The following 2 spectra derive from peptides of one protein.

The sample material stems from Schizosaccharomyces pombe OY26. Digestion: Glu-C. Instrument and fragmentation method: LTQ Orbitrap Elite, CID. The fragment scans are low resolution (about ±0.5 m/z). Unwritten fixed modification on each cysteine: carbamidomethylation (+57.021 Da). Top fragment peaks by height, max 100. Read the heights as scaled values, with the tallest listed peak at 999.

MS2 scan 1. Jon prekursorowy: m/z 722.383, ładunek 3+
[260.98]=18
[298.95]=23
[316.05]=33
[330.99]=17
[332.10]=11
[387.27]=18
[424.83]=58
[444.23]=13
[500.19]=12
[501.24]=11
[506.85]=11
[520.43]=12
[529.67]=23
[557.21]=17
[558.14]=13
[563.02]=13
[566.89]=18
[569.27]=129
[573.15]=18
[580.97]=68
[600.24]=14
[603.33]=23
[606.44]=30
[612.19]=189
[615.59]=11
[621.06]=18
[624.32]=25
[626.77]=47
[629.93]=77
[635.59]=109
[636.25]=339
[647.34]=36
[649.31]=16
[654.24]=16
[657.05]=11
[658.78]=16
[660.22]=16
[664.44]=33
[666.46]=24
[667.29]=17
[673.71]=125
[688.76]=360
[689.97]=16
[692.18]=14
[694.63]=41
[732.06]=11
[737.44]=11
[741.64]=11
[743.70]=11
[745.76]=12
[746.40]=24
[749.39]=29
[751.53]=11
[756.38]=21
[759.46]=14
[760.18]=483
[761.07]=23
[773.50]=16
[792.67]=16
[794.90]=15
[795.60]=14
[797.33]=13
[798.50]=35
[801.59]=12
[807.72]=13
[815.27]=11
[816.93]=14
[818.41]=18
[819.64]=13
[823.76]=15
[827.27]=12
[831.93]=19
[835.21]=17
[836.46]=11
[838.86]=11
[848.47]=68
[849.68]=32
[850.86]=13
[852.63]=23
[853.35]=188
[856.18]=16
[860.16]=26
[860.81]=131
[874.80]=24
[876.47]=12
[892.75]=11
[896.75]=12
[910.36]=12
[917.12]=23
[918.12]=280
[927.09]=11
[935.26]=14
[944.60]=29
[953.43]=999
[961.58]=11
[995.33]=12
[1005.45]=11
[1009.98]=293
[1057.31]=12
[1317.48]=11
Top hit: TGIHRAIVPSGASTGIWEALE
Estimated probability: 0.99
Competing matches: none
Peak annotations: 424.83: b(8)(2+), 569.27: b(17)(3+), 580.97: b(12)(2+), 612.19: b(18)(3+), 624.32: b(13)(2+), 635.59: b(19)(3+), 636.25: b(6), 647.34: y(5), 673.71: b(20)(3+), 688.76: y(20)(3+), 749.39: b(7), 760.18: y(6) or b(16)(2+), 848.47: b(8), 853.35: b(17)(2+), 953.43: b(19)(2+), 1009.98: b(20)(2+)

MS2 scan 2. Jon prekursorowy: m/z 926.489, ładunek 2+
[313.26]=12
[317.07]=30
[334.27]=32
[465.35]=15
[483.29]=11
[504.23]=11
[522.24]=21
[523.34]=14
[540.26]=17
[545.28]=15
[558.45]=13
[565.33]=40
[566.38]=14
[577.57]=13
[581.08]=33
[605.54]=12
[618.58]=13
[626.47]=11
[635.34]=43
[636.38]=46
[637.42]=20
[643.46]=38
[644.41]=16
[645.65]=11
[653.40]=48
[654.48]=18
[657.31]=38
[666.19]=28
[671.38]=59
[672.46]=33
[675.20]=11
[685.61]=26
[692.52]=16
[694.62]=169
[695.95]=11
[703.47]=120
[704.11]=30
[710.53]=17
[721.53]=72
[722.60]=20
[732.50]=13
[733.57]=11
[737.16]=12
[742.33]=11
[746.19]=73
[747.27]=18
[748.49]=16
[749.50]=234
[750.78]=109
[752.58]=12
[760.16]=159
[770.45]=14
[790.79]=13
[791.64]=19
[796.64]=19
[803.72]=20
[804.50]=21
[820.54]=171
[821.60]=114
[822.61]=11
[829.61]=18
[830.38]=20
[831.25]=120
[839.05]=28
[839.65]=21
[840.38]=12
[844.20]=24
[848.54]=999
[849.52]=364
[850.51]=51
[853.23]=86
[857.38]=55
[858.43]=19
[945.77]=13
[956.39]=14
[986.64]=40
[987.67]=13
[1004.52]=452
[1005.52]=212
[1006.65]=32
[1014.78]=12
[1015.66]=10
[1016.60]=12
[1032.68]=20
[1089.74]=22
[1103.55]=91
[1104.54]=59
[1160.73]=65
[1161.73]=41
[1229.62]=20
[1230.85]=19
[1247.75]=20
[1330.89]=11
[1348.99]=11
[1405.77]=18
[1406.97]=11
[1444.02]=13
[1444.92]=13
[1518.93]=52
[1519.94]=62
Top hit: TGIHRAIVPSGASTGIWE
Estimated probability: 0.99
Competing matches: none
Peak annotations: 334.27: y(2), 565.33: b(5), 566.38: b(5) 13C, 636.38: b(6), 637.42: b(6) 13C, 694.62: b(15)-18(2+), 703.47: b(15)(2+), 721.53: a(7), 749.50: b(7), 760.16: b(16)(2+), 820.54: a(8) or y(8), 848.54: b(8), 849.52: b(8) 13C, 853.23: b(17)(2+), 986.64: y(10)-18, 987.67: y(10)-18 13C, 1004.52: y(10), 1005.52: y(10) 13C, 1032.68: b(10), 1089.74: b(11), 1103.55: y(11), 1104.54: y(11) 13C, 1160.73: b(12), 1161.73: b(12) 13C, 1518.93: b(16)

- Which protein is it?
  Enolase 1-1 (eno101, P40370).

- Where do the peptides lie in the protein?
  TGIHRAIVPSGASTGIWE (28-45), TGIHRAIVPSGASTGIWEALE (28-48).

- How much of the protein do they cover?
  Together they cover 21 out of 439 residues (5%).